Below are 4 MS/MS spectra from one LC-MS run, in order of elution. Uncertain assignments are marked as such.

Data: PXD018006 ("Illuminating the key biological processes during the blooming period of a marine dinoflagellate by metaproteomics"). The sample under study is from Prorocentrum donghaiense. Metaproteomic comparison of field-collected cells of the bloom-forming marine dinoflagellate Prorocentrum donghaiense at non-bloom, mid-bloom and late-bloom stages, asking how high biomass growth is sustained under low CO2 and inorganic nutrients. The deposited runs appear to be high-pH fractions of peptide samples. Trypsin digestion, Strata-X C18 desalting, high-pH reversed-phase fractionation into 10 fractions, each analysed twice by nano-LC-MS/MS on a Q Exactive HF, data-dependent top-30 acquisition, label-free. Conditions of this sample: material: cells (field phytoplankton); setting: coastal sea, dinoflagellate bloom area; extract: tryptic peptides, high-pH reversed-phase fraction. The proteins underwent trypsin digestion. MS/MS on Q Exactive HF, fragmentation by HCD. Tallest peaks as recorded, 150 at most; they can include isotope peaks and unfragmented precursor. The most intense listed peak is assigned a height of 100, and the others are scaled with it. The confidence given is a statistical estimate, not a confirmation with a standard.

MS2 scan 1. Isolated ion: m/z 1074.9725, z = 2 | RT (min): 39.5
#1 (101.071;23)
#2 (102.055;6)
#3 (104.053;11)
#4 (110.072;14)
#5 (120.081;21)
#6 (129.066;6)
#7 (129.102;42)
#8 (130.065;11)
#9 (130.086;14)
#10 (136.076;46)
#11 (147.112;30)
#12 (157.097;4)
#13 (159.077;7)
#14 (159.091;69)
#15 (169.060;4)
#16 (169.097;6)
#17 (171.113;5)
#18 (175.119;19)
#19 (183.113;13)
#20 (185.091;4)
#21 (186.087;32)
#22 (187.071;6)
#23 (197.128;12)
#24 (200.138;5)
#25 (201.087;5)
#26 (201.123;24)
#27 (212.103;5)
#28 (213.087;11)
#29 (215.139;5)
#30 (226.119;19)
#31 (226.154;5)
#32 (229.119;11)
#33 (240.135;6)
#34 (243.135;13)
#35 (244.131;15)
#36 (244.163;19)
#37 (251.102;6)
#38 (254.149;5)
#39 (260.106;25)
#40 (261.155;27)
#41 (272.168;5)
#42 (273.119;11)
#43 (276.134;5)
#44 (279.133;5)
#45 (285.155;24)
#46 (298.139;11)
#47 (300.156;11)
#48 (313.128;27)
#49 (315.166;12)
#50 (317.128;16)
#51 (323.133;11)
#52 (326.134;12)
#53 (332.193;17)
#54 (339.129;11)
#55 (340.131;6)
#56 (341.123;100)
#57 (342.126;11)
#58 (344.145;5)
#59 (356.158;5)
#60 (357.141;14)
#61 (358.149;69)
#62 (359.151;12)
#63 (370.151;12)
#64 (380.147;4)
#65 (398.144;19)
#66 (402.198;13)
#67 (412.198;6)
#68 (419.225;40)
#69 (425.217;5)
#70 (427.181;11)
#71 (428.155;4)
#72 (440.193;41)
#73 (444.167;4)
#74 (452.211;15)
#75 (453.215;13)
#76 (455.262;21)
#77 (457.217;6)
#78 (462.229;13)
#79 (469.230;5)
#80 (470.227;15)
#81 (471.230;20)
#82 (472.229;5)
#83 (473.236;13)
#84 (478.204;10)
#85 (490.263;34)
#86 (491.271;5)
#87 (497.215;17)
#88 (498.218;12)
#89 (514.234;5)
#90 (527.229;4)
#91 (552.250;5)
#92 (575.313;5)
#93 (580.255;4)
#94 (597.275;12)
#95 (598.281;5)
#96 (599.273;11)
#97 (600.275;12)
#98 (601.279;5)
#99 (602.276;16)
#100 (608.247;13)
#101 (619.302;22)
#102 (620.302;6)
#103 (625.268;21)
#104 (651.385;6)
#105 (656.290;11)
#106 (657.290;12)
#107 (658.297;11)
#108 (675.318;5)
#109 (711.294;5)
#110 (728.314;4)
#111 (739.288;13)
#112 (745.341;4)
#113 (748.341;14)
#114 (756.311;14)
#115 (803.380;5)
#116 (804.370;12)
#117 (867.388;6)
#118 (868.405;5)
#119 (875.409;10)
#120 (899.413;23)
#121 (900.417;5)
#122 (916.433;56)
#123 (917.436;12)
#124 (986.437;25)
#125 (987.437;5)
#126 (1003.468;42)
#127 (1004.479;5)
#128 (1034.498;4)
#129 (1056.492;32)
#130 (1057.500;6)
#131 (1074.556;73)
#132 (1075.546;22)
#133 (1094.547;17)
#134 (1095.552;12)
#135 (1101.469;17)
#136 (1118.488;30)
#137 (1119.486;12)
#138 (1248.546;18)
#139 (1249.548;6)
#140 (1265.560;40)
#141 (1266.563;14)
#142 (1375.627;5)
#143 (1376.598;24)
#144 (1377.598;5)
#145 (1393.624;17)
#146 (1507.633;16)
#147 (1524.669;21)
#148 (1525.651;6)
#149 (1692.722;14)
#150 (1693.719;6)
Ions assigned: none made
Best hit: unidentified

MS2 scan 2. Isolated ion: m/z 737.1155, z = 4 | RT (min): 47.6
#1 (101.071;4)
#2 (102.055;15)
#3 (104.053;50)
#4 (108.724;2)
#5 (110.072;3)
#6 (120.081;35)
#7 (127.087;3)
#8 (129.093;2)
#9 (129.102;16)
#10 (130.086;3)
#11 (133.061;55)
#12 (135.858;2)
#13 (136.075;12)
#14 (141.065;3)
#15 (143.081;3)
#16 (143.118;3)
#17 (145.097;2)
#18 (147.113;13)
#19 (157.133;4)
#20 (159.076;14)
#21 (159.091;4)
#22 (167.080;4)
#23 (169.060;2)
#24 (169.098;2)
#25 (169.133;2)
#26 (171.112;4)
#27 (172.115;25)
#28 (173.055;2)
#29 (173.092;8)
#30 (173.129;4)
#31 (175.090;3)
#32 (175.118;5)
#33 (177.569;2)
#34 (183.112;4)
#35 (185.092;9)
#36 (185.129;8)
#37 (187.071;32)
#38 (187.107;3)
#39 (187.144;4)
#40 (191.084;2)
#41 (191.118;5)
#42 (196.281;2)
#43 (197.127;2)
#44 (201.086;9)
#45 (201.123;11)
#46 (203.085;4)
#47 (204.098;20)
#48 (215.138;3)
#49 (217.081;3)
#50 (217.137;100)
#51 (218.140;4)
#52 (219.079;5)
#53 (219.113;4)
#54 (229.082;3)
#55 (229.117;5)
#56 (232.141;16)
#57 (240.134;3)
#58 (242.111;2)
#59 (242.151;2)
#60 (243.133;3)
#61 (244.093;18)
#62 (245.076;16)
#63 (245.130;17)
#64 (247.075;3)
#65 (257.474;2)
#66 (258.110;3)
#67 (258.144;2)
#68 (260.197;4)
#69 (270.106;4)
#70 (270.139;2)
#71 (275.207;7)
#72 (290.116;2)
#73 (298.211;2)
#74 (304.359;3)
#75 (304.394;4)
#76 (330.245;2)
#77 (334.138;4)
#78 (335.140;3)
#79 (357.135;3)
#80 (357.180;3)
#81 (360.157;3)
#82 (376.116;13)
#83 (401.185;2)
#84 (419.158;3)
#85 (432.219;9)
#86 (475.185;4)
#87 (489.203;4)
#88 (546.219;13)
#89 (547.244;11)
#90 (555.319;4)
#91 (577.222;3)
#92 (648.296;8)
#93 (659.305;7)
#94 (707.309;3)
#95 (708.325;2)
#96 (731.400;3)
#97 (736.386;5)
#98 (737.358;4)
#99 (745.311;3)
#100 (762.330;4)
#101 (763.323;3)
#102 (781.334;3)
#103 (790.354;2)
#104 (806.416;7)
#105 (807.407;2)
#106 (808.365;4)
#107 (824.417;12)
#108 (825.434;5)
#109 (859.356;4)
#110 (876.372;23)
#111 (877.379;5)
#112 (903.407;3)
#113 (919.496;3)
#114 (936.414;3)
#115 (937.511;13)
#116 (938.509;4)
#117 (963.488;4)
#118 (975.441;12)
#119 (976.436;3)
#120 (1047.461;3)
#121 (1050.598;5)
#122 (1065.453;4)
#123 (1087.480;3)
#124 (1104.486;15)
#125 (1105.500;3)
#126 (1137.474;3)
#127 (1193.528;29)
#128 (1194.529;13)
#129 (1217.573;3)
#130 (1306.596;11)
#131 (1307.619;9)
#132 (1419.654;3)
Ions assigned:
175.118 y1
232.141 y2
432.219 y4
547.244 y5
648.296 y6
762.330 y7
876.372 y8
975.441 y9
1104.486 y10
1217.573 y11
1419.654 y13
187.071 b2
555.319 b5
824.417 b8
937.511 b9
1050.598 b10
745.311 y7-NH3
859.356 y8-NH3
1087.480 y10-NH3
169.060 b2-H2O
806.416 b8-H2O
807.407 b8-NH3
919.496 b9-H2O
102.055 a1
159.076 a2
258.144 a3
270.106 int(PGD)
419.158 int(TAMD)
104.053 immonium M
877.379 y8 iso1
938.509 b9 iso1
1105.500 y10 iso1
Best hit: EGVLRPGDIITAMDGTTIEVNNTDAEGR at M+1
Confidence in the match: near certain
Also possible: nothing close

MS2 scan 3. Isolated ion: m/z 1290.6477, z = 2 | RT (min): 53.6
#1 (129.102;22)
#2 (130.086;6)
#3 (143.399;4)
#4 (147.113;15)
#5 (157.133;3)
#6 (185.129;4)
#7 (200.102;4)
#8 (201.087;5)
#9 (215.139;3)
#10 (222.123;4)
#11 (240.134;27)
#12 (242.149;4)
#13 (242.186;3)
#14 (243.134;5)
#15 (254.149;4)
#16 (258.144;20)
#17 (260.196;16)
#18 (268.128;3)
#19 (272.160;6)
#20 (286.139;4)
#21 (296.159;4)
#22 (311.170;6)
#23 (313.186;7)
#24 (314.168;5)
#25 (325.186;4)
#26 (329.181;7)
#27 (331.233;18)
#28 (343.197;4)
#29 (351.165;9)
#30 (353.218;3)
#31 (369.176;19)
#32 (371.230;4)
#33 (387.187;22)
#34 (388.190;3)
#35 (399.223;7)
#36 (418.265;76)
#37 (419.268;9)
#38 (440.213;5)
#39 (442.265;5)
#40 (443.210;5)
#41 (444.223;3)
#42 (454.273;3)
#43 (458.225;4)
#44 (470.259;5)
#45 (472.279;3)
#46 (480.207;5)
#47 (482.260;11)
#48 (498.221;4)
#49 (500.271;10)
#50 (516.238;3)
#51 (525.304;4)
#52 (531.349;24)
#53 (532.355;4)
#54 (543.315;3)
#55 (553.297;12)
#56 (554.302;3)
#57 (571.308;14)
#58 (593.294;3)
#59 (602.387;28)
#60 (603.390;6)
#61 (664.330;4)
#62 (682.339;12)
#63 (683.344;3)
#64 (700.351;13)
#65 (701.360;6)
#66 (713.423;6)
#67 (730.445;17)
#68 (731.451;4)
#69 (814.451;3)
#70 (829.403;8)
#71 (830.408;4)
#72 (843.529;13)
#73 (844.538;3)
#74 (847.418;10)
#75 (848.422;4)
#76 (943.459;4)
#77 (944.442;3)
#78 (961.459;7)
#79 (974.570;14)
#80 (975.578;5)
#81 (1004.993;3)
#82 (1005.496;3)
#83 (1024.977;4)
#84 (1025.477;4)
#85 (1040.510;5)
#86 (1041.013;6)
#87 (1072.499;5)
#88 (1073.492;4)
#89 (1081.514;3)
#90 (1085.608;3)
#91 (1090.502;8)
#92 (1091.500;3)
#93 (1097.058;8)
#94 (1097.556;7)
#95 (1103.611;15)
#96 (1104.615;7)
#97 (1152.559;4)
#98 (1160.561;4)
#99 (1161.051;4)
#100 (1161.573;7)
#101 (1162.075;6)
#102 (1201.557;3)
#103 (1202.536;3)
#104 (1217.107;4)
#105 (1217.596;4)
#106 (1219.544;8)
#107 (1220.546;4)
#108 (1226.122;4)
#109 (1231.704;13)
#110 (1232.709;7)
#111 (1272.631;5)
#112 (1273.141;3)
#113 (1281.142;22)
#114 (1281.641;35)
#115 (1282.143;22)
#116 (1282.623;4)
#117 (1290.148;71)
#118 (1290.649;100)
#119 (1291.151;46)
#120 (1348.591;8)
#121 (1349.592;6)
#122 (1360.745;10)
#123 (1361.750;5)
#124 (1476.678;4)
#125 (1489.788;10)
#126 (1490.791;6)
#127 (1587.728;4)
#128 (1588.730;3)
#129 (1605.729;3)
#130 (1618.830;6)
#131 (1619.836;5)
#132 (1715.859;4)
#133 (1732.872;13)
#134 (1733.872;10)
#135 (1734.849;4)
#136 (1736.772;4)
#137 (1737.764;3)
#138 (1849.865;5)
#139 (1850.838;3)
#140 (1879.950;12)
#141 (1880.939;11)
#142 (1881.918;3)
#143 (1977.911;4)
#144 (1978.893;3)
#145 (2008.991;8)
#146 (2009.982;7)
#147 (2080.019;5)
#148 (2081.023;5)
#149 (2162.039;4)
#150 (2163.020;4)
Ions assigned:
147.113 y1
260.196 y2
331.233 y3
418.265 y4
531.349 y5
602.387 y6
730.445 y7
843.529 y8
974.570 y9
1103.611 y10
1231.704 y11
1360.745 y12
1489.788 y13
1618.830 y14
1732.872 y15
1879.950 y16
2008.991 y17
1004.993 y17²⁺
2080.019 y18
1040.510 y18²⁺
1097.058 y19²⁺
1161.573 y20²⁺
258.144 b2
387.187 b3
500.271 b4
571.308 b5
700.351 b6
847.418 b7
961.459 b8
1090.502 b9
1219.544 b10
1348.591 b11
1476.678 b12
1605.729 b13
1736.772 b14
1849.865 b15
1977.911 b16
1024.977 b17²⁺
2162.039 b18
1081.514 b18²⁺
1160.561 b20²⁺
1217.107 b21²⁺
129.102 y1-H2O
130.086 y1-NH3
242.186 y2-H2O
713.423 y7-NH3
1085.608 y10-H2O
1715.859 y15-NH3
240.134 b2-H2O
369.176 b3-H2O
482.260 b4-H2O
553.297 b5-H2O
682.339 b6-H2O
829.403 b7-H2O
943.459 b8-H2O
944.442 b8-NH3
1072.499 b9-H2O
1587.728 b13-H2O
472.279 a4
543.315 a5
1281.142 precursor-H2O²⁺
1290.148 precursor²⁺
157.133 int(LA-CO)
185.129 int(LA)
200.102 int(QA)
201.087 int(AE)
215.139 int(EL-CO)
242.149 int(LQ)
243.134 int(EL)
254.149 int(ALS-H2O)
272.160 int(ALS)
296.159 int(ELA-H2O)
313.186 int(LQA)
314.168 int(ELA)
343.197 int(ALSA)
353.218 int(KEL-H2O)
371.230 int(KEL)
442.265 int(KELA)
443.210 int(ELAE)
388.190 b3 iso1
419.268 y4 iso1
532.355 y5 iso1
554.302 b5-H2O iso1
603.390 y6 iso1
683.344 b6-H2O iso1
701.360 b6 iso1
731.451 y7 iso1
830.408 b7-H2O iso1
844.538 y8 iso1
848.422 b7 iso1
975.578 y9 iso1
1005.496 y17²⁺ iso1
1025.477 b17²⁺ iso1
1041.013 y18²⁺ iso1
1091.500 b9 iso1
1097.556 y19²⁺ iso1
1104.615 y10 iso1
1162.075 y20²⁺ iso1
1220.546 b10 iso1
1232.709 y11 iso1
1281.641 precursor-H2O²⁺ iso1
1282.143 precursor-H2O²⁺ iso2
1290.649 precursor²⁺ iso1
1291.151 precursor²⁺ iso2
1349.592 b11 iso1
1361.750 y12 iso1
1490.791 y13 iso1
1588.730 b13-H2O iso1
1619.836 y14 iso1
1733.872 y15 iso1
1737.764 b14 iso1
1880.939 y16 iso1
2009.982 y17 iso1
2081.023 y18 iso1
Best hit: EKELAEFNEEEKEMLQALSALK at M+1
Confidence in the match: near certain
Also possible: nothing close

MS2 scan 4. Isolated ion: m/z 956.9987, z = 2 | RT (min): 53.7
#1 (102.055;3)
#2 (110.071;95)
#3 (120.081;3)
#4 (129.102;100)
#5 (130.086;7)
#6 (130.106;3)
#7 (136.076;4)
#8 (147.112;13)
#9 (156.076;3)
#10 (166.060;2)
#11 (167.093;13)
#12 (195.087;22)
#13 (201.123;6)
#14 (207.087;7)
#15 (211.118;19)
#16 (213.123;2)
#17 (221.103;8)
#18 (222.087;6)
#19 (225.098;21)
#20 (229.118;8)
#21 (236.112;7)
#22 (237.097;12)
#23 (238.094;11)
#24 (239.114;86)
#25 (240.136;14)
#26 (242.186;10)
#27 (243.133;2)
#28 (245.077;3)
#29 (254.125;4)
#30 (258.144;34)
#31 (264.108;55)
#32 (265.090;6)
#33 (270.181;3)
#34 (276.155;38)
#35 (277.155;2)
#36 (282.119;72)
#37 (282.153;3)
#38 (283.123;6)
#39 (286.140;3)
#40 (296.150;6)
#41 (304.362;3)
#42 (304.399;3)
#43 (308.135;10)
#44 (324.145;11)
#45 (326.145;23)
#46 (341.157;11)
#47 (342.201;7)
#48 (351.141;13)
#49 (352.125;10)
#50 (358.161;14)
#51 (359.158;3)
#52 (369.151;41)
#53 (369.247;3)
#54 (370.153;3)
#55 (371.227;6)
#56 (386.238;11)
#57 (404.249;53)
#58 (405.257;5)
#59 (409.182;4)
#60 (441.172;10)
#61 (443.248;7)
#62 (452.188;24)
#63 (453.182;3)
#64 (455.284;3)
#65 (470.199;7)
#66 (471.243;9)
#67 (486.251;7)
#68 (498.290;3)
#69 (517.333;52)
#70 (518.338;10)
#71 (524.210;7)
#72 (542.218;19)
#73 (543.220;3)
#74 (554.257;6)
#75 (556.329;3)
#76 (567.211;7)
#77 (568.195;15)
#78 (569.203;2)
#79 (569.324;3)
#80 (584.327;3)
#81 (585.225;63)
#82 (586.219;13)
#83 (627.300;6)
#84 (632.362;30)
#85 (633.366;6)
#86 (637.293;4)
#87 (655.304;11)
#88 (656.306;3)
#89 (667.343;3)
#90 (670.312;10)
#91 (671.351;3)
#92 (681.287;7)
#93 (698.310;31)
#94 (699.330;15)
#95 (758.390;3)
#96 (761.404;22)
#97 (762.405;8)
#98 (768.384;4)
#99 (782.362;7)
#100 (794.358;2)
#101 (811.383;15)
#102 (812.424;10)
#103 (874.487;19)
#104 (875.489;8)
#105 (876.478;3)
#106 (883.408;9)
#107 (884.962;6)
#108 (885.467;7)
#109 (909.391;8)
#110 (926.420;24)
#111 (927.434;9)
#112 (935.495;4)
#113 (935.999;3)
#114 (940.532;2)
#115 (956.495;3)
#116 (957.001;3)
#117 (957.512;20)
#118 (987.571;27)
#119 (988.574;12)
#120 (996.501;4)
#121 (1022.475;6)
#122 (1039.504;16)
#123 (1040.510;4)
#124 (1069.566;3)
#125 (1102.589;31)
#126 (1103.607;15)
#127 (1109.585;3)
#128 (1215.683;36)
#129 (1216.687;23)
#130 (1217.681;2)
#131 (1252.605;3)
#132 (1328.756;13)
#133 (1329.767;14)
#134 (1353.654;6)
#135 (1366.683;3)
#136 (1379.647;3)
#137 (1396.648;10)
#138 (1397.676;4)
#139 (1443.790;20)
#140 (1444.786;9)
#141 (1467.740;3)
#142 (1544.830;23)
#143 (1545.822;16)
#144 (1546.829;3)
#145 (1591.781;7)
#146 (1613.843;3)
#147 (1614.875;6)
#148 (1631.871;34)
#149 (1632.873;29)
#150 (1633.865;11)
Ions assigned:
147.112 y1
276.155 y2
404.249 y3
517.333 y4
632.362 y5
761.404 y6
874.487 y7
987.571 y8
1102.589 y9
1215.683 y10
1328.756 y11
1443.790 y12
1544.830 y13
1631.871 y14
884.962 y15²⁺
282.119 b2
369.151 b3
470.199 b4
585.225 b5
698.310 b6
926.420 b8
1039.504 b9
1396.648 b12
129.102 y1-H2O
130.086 y1-NH3
258.144 y2-H2O
386.238 y3-H2O
264.108 b2-H2O
351.141 b3-H2O
452.188 b4-H2O
567.211 b5-H2O
254.125 a2
341.157 a3
670.312 a6
957.001 precursor²⁺
201.123 int(DI-CO)
207.087 int(HS-H2O)
225.098 int(HS)
229.118 int(DI)
242.186 int(LK)
243.133 int(LE)
245.077 int(ED)
308.135 int(HST-H2O)
326.145 int(HST)
342.201 int(DIL)
358.161 int(LED)
371.227 int(LKE)
441.172 int(HSTD)
443.248 int(TDIL)
455.284 int(ILDL)
471.243 int(DLLE)
486.251 int(EDLK)
102.055 immonium E
110.071 immonium H
130.106 y1-H2O iso1
283.123 b2 iso1
370.153 b3 iso1
518.338 y4 iso1
633.366 y5 iso1
762.405 y6 iso1
875.489 y7 iso1
885.467 y15²⁺ iso1
988.574 y8 iso1
1040.510 b9 iso1
1216.687 y10 iso1
1217.681 y10 iso2
1329.767 y11 iso1
1444.786 y12 iso1
1545.822 y13 iso1
1546.829 y13 iso2
1632.873 y14 iso1
1633.865 y14 iso2
Best hit: (carb)-THSTDILDLLEDLKEK
Confidence in the match: toss-up
Also possible: (carb)-THSTDILDLLEDIKEK (toss-up)
I/L variants: identical fragment masses.